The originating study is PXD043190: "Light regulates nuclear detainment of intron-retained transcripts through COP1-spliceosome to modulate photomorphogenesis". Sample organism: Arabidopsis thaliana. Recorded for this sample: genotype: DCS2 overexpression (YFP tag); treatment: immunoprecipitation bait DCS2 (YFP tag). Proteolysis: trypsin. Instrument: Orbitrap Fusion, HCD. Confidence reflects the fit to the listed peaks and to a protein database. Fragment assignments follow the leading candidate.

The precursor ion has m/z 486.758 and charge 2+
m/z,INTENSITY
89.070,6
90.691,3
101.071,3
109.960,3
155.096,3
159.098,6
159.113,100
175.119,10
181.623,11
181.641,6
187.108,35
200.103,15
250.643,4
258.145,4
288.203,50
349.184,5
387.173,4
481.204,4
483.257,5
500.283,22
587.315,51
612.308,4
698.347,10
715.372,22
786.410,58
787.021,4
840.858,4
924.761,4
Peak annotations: a2 159.113; y7 786.410; y5 587.315; y2 288.203; b2 187.108; y4 500.283; y6 715.372; int. AQ 200.103; y1 175.119; y6-NH3 698.347; y4-NH3 483.257; y6-H2O++ 349.184; y4++ 250.643; b3 258.145; Imm-Q 101.071
What it could be: {"SVAQSPDLR": "secure, 99%"}
Modified residues: none
Share of listed intensity explained: 86%
Bond coverage: 6 of 8
Precursor neutral mass: 971.501 Da
Order not shown by the fragments: S1-V2, P6-D7